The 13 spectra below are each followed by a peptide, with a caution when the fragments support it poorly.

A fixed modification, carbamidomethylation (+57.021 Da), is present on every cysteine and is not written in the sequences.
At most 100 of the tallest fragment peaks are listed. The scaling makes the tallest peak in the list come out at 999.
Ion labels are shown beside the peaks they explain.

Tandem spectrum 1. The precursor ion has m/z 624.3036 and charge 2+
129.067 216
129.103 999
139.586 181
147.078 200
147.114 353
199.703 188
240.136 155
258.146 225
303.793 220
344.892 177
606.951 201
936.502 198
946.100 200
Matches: unassigned

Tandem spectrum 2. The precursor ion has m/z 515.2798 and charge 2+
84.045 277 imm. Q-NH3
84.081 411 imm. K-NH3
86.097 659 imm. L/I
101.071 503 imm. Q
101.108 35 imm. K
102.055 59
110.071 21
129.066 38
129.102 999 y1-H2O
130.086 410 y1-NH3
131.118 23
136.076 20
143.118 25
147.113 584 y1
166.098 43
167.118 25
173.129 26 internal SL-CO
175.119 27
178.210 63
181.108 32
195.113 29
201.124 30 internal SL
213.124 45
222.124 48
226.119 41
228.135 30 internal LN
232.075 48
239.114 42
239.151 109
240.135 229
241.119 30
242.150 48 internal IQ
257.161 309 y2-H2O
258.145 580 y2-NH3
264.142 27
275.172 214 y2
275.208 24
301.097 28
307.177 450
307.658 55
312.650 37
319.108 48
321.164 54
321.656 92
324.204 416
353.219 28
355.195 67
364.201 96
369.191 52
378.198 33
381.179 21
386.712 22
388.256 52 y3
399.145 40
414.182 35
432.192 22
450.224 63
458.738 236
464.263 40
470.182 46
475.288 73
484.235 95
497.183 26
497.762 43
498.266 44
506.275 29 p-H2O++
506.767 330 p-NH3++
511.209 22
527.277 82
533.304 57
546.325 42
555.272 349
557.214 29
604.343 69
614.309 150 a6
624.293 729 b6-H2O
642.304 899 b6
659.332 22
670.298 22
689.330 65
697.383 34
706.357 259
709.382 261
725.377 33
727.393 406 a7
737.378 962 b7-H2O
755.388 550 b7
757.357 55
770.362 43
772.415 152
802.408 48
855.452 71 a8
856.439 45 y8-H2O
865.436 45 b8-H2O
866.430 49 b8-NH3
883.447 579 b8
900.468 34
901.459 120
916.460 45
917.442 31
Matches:
1. [Acetyl]-IN[Deamidated]GSLNIQK - 60%
2. [Acetyl]-INGSLN[Deamidated]IQK - 25%
The site of the modification is ambiguous.

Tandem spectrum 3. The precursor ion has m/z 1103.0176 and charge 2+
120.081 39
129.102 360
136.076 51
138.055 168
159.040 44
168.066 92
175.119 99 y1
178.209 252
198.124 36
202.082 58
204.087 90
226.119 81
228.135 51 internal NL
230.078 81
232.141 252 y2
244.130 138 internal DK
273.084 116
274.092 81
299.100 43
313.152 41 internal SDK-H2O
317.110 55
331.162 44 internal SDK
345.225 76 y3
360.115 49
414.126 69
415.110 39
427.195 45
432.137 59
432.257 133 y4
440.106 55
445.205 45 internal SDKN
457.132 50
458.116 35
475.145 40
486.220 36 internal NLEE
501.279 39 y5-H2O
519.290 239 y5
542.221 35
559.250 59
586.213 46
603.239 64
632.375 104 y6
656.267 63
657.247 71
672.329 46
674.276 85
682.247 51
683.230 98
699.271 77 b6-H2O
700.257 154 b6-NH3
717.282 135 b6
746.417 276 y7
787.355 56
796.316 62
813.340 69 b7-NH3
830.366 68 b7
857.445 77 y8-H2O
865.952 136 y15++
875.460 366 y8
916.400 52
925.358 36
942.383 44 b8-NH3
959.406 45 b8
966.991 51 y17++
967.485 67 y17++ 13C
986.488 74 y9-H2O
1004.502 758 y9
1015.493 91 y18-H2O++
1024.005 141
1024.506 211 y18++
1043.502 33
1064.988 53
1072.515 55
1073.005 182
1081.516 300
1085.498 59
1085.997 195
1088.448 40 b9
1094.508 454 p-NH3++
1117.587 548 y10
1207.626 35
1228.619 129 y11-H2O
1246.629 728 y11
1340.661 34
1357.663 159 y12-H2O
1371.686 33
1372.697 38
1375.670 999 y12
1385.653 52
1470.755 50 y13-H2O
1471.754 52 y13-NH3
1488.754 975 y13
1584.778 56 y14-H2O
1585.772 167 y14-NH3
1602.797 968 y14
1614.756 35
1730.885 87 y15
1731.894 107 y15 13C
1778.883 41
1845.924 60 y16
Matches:
1. [Acetyl]-DN[Deamidated]SDKNLEEIEENLSSIGR - 99%

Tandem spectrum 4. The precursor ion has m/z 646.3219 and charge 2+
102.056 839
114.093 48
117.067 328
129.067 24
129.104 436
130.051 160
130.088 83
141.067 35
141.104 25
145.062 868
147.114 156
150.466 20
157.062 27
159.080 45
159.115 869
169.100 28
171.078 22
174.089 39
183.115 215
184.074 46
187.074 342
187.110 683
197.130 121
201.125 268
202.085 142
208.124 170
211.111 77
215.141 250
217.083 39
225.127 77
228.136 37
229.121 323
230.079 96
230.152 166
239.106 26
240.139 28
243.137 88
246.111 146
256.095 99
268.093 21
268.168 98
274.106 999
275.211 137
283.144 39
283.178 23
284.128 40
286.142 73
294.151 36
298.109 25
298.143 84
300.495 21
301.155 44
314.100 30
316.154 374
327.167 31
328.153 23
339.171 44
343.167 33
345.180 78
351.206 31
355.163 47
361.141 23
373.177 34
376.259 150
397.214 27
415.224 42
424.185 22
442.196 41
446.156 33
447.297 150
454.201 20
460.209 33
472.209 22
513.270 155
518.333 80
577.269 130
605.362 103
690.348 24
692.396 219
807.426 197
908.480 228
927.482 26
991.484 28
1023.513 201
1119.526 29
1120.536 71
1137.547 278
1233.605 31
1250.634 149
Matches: no confident match

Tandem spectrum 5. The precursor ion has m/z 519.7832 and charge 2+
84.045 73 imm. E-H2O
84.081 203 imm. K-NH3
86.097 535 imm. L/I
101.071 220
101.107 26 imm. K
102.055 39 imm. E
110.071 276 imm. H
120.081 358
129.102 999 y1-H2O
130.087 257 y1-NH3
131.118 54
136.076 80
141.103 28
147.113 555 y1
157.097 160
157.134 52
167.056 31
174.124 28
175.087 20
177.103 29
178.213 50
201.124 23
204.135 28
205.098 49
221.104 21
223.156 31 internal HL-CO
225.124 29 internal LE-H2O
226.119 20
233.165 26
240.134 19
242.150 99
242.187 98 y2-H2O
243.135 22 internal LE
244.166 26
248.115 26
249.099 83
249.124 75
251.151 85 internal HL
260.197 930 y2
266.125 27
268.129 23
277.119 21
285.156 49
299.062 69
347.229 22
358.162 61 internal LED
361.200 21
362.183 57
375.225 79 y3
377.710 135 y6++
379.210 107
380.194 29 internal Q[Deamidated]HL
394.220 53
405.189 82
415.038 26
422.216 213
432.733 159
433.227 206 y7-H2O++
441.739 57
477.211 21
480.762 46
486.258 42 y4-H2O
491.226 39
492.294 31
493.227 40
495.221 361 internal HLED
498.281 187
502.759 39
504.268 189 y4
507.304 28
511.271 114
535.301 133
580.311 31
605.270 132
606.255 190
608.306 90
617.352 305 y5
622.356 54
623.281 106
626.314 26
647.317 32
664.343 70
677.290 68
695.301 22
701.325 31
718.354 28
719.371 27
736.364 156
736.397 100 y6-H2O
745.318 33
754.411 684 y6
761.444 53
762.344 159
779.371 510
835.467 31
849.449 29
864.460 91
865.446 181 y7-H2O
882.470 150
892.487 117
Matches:
1. [Acetyl]-IQ[Deamidated]HLEDLK - 60%
2. [Acetyl]-IQHLEDLK with an M+1 precursor - 30%
Deamidation and a 13C precursor both add about 1 Da.

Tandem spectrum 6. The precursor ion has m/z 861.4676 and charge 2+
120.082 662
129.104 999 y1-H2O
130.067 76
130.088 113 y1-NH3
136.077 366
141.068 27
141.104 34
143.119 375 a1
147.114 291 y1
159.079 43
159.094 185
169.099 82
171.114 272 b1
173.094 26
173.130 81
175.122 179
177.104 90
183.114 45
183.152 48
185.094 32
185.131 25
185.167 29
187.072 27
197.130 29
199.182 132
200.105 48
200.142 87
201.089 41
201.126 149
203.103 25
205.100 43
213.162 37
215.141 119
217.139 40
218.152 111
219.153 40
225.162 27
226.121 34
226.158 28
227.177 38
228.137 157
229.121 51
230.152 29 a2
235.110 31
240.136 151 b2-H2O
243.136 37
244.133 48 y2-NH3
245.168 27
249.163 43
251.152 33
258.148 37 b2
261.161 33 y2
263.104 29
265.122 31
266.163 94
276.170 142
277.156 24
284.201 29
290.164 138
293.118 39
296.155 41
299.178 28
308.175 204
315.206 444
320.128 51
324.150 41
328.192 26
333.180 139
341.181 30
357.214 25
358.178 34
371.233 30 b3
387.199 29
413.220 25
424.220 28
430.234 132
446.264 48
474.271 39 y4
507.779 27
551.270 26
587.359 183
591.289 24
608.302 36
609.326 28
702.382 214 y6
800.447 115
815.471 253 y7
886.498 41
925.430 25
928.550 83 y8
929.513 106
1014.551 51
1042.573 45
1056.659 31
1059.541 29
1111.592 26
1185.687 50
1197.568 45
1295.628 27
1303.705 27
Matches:
1. [Acetyl]-KSLKNT[Phospho]LLLDNVNK - 95%

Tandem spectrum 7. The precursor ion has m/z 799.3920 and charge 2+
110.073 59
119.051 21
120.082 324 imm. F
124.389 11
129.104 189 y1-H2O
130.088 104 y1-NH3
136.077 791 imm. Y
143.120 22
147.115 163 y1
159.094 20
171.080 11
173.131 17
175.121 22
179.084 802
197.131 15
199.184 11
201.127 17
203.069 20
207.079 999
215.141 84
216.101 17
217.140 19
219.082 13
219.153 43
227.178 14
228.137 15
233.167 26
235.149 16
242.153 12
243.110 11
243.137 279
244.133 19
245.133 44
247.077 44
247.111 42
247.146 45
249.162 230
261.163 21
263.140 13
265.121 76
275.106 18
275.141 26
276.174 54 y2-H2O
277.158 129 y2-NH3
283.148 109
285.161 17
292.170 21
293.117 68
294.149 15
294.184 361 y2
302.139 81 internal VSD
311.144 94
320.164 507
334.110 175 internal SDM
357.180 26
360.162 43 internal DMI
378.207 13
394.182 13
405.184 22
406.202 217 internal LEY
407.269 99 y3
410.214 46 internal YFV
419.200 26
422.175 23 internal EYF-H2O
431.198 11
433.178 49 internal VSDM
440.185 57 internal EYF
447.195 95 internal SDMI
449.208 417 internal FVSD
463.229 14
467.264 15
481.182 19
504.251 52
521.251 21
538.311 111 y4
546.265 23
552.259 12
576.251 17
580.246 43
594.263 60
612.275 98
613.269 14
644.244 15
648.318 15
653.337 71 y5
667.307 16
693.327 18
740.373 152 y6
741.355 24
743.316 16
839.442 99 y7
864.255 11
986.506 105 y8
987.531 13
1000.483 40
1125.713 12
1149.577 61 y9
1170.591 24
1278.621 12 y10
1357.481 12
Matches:
1. [Acetyl]-YLEYFVSDMIFK with an M+1 precursor - 99%

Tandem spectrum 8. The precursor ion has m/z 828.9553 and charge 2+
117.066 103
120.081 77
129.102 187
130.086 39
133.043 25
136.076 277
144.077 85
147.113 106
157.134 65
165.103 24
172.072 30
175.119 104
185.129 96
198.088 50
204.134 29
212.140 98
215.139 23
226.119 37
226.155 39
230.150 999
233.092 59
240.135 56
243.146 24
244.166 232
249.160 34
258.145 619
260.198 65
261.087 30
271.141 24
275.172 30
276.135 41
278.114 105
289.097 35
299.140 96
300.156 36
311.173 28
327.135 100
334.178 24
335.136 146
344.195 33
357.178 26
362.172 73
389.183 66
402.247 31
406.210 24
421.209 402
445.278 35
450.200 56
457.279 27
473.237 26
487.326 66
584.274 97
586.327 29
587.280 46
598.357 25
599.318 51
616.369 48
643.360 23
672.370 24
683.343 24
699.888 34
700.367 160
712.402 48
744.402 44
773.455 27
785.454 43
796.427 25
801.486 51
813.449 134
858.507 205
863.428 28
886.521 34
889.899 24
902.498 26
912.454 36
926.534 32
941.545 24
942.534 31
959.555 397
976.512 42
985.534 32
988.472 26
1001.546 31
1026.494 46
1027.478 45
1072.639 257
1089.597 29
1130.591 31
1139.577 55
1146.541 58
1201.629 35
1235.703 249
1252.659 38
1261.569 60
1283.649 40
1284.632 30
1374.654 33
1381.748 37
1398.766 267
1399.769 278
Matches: unidentified

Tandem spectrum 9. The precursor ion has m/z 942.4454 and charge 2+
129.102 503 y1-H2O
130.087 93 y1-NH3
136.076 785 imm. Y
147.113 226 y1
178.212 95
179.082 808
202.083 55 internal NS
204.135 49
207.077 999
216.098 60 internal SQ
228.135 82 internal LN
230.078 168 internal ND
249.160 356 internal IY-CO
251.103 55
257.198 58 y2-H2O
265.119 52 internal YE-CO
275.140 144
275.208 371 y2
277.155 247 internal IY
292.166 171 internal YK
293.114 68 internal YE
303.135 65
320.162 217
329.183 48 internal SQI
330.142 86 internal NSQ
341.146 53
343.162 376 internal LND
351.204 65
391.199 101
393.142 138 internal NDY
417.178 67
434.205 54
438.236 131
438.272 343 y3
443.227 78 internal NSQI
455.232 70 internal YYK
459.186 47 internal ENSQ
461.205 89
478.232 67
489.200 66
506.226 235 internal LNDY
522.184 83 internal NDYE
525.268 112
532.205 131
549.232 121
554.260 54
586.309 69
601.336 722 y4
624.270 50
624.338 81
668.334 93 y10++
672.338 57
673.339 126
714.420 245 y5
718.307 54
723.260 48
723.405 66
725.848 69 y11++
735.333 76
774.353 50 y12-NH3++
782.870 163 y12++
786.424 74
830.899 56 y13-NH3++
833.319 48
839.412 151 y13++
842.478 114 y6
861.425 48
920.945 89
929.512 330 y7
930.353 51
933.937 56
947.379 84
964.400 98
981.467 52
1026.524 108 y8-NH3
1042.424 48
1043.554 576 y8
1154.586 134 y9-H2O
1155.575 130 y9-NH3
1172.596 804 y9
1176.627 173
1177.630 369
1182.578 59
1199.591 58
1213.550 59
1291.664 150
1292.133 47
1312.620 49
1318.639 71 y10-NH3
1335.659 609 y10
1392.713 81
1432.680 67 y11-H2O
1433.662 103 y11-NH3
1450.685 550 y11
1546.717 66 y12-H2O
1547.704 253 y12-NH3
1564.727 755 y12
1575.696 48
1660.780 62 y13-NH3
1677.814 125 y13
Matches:
1. [Acetyl]-YLNDYENSQIYYKK with an M+1 precursor - 99%

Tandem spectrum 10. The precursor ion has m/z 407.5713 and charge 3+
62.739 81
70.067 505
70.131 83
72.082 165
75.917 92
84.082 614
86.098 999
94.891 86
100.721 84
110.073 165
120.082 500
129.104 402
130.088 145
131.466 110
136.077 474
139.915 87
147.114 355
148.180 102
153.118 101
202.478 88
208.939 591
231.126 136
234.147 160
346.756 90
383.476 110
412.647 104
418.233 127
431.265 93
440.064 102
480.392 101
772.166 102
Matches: none found

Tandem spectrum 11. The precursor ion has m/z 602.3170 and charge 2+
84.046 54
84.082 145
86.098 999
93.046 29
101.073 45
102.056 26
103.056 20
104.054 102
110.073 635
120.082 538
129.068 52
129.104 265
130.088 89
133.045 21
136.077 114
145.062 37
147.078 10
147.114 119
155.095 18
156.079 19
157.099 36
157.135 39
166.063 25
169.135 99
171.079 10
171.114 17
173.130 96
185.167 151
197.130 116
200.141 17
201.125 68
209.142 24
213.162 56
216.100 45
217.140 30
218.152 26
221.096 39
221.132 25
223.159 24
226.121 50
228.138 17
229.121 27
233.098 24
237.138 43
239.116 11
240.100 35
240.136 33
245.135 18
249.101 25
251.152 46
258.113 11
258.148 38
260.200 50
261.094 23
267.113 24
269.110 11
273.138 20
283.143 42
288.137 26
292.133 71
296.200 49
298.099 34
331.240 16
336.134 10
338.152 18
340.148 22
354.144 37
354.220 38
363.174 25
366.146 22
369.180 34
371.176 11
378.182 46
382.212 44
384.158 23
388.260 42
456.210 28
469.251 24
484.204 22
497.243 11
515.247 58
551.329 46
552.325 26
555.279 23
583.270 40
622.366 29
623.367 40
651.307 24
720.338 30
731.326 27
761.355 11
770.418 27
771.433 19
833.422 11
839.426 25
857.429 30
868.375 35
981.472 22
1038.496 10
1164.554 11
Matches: no peptide assigned

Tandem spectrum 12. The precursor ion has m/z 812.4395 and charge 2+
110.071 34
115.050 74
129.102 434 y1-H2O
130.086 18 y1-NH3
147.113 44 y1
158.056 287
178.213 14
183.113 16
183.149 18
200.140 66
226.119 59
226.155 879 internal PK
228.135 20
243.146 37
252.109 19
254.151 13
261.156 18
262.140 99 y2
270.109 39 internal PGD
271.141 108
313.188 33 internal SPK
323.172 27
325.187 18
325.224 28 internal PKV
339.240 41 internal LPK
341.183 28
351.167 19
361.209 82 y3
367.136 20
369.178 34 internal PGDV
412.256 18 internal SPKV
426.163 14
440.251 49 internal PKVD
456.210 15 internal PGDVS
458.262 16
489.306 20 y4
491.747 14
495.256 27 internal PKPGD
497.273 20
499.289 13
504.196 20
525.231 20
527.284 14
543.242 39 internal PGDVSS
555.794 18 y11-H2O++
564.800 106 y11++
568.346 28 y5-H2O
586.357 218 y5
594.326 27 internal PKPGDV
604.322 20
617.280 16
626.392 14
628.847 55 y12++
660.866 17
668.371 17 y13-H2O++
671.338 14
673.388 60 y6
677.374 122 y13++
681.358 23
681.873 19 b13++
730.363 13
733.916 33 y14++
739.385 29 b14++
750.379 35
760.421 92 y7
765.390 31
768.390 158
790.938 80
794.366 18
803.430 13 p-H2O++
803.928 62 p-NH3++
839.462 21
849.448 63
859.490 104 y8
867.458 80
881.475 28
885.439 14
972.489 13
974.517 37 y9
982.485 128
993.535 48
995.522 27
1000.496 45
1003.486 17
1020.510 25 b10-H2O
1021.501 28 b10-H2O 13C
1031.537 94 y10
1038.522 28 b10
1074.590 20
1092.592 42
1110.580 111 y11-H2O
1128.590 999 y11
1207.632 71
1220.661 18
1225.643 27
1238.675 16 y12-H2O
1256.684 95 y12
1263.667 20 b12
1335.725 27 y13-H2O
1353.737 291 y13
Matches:
1. [Acetyl]-N[Deamidated]LPKPGDVSSPKVDK - 90%

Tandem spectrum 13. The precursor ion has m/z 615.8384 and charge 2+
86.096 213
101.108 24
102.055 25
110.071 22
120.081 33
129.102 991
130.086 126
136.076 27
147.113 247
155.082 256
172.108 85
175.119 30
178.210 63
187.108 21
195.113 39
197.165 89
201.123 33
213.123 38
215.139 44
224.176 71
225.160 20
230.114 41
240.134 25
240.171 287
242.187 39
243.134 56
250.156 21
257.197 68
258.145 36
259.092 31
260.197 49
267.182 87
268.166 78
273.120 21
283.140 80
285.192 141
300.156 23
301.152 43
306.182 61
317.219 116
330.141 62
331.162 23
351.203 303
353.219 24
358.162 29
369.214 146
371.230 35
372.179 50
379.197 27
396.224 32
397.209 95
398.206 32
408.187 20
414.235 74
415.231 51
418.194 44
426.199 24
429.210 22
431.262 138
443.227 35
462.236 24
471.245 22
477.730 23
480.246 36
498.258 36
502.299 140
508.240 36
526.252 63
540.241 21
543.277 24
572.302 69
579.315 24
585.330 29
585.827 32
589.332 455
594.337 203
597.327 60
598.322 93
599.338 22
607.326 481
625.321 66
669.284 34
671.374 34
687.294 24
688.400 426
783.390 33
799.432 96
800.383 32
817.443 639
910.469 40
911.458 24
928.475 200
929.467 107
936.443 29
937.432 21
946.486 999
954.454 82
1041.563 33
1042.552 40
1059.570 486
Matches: no peptide assigned

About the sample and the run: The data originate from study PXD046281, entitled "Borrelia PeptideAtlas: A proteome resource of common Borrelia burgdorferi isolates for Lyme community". Organism of origin: Borreliella burgdorferi. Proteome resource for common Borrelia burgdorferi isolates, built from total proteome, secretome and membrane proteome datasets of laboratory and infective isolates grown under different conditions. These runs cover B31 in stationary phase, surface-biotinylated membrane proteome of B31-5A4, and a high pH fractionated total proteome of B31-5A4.